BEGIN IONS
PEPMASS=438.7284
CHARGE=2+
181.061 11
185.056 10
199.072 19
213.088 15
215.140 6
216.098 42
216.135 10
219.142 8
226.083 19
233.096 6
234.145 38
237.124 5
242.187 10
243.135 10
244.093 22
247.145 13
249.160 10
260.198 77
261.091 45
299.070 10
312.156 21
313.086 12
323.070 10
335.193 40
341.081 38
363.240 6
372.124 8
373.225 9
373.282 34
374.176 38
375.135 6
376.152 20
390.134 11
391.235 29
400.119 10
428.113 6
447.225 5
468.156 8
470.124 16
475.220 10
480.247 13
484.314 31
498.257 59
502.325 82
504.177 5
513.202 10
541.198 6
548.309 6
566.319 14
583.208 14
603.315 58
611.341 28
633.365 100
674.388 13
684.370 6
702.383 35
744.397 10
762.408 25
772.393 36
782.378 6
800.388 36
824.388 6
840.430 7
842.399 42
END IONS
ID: NEMEILK
Assignment confidence: 99%
Molecular formula: C37H65N9O13S | Precursor error: -0.0 ppm | Matched intensity: 38% | Taxon: Saccharomyces cerevisiae
Fragment matches: {"y5": 633.365, "y4": 502.325, "y2": 260.198, "a2": 216.098, "int MEI": 374.176, "y3": 373.282, "y4-H2O": 484.314, "y6": 762.408, "b2": 244.093, "b2-H2O": 226.083, "int EME": 390.134, "y2-H2O": 242.187, "y6-H2O": 744.397, "int EME-H2O": 372.124, "b3": 375.135, "b4": 504.177}

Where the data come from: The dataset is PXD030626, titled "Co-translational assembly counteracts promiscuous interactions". The sample originates from Saccharomyces cerevisiae. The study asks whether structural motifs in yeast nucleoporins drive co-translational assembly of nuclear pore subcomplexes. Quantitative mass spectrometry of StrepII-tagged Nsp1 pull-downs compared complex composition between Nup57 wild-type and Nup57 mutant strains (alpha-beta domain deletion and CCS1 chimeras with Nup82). Recorded for this sample: material: affinity pull-down eluate. Cleaved with trypsin. Run on Orbitrap Fusion Lumos. Fragment peaks have been charge-reduced to 1+ wherever their charge could be determined.